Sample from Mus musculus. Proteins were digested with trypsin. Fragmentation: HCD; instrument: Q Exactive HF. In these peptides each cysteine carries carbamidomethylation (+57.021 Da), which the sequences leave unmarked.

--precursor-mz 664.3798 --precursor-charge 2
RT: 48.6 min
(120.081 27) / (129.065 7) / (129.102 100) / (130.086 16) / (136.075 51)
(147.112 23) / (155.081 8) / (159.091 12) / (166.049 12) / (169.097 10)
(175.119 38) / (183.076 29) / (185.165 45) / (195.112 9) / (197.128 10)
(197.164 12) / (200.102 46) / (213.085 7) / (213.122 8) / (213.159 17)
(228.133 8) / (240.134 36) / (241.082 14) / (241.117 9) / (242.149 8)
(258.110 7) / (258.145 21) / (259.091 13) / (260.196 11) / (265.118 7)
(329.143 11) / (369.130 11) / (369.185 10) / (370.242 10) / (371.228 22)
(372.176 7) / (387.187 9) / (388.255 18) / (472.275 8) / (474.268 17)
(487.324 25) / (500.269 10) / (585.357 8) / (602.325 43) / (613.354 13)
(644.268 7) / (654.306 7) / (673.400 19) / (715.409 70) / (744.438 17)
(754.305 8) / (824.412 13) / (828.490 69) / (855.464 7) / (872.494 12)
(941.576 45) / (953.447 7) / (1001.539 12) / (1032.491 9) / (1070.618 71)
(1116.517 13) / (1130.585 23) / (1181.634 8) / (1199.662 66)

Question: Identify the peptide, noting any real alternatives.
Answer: KEELLIQAVER - 0.99

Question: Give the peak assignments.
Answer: y9 = 1070.618; y6 = 715.409; y7 = 828.490; y10 = 1199.662; y8 = 941.576; y5 = 602.325; y1 = 175.119; b2-H2O = 240.134; b2 = 258.145; y4 = 474.268; b5 = 613.354; b4 = 500.269; b3 = 387.187; b2-NH3 = 241.117; a5 = 585.357; a4 = 472.275; int(EEL) = 372.176
Likely also present: AQEEQAWVQLK [z=2] - y1 = 147.112; b2 = 200.102; y2 = 260.196; b3 = 329.143; y3 = 388.255; y4 = 487.324; y5 = 673.400; y6 = 744.438; y7 = 872.494; y8 = 1001.539; y9 = 1130.585